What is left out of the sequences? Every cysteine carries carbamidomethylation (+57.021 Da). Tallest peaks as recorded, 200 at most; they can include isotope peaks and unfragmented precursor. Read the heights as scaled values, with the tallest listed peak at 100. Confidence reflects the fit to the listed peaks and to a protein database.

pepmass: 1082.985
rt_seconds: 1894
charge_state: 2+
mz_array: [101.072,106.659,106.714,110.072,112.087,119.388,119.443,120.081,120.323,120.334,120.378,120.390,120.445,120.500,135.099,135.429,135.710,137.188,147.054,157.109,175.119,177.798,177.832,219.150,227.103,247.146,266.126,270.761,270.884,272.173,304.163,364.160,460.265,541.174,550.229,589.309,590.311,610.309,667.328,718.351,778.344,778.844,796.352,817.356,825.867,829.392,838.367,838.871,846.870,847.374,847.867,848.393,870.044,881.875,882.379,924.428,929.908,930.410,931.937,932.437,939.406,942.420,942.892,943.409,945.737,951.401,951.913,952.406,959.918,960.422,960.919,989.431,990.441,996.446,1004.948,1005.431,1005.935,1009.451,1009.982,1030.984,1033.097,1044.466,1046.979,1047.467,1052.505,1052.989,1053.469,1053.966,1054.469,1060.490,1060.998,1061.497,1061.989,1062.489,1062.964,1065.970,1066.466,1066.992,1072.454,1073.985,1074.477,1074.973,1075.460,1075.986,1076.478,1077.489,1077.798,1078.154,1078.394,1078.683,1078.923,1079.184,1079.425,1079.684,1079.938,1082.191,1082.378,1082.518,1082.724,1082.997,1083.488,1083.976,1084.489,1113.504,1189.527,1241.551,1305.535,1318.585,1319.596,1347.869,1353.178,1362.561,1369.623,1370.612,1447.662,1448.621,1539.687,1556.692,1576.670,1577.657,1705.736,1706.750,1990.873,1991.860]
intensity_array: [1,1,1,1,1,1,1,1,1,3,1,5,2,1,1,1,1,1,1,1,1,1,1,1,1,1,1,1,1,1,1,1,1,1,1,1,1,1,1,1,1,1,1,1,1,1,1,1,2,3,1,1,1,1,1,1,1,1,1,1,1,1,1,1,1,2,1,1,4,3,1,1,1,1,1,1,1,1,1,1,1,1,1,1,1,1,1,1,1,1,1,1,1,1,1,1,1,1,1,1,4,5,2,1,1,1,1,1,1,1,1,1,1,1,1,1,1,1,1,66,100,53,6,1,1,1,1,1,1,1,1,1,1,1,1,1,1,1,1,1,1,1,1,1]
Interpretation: FVPEHGEQQHEEEERER
Confidence in the match: 0.99
Chemical formula: C90H133N29O34
Matched intensity: 34%
Bond coverage: 15 of 16
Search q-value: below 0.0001
Fragment assignments: immonium Q (101.072), immonium H (110.072), immonium R-NH3 (112.087), immonium F (120.081), y(1)-H2O (157.109), y(1) (175.119), a(2) (219.150), int(PE) (227.103), b(2) (247.146), int(QH) (266.126), y(2) (304.163), int(PEH) (364.160), y(3) (460.265), int(PEHGE) (550.229), y(4) (589.309), y(4) iso1 (590.311), b(5) (610.309), b(6) (667.328), y(5) (718.351), y(12)++ (778.344), y(12)++ iso1 (778.844), b(7) (796.352), y(6)-H2O (829.392), y(13)-NH3++ (838.367), y(13)-NH3++ iso1 (838.871), y(13)++ (846.870), y(13)++ iso1 (847.374), b(8) (924.428), y(15)-NH3++ (951.401), y(15)++ (959.918), y(15)++ iso1 (960.422), y(15)++ iso2 (960.919), y(16)++ (1009.451), b(9) (1052.505), p-H2O++ (1073.985), p-NH3++ (1074.477), p-NH3++ iso1 (1074.973), p++ (1082.997), y(8) (1113.504), b(10) (1189.527), y(9) (1241.551), b(11) (1318.585), b(11) iso1 (1319.596), y(10) (1369.623), b(13) (1576.670), b(14) (1705.736), b(14) iso1 (1706.750), b(16) (1990.873), b(16) iso1 (1991.860)

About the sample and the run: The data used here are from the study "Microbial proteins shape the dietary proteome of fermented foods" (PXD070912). Sample details: material: tempeh; extract: SDS lysate, S-Trap tryptic peptides. Protease for the digest: trypsin. Spectra from Orbitrap Exploris 480, fragmentation method HCD.